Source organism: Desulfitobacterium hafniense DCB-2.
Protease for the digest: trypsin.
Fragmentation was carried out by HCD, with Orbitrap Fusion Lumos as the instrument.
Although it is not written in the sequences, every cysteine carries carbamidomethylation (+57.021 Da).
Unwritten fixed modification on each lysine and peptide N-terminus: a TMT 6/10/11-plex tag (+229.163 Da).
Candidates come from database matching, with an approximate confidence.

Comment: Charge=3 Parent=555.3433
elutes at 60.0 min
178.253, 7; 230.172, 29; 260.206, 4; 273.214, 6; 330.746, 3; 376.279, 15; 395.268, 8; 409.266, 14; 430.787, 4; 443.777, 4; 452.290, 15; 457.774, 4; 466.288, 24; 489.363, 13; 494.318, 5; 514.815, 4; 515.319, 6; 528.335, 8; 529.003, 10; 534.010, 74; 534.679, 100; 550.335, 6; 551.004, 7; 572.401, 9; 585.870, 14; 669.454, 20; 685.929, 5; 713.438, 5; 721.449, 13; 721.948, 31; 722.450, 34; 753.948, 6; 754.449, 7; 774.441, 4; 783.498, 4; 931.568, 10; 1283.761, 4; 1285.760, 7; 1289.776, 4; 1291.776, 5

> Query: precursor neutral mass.
The expression (m/z − 1.00728) × 3 evaluates to 1663.008 Da.

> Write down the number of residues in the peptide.
The peptide has 8 residues.

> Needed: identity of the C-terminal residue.
K, lysine.

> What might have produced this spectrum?
TKENPM[+15.9949]IK - 0.99

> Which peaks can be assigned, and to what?
intact tag	230.172
y1	376.279
b3^2+	409.266
b4-NH3^2+	457.774
b4^2+	466.288
y2	489.363
b5^2+	514.815
precursor-CH4SO^3+	534.010
y3-CH4SO	572.401
y4-CH4SO	669.454
y5-CH4SO	783.498
b4	931.568

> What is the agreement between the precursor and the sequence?
The calculated m/z equals 555.3388; accordingly, the error equals +8.0 ppm.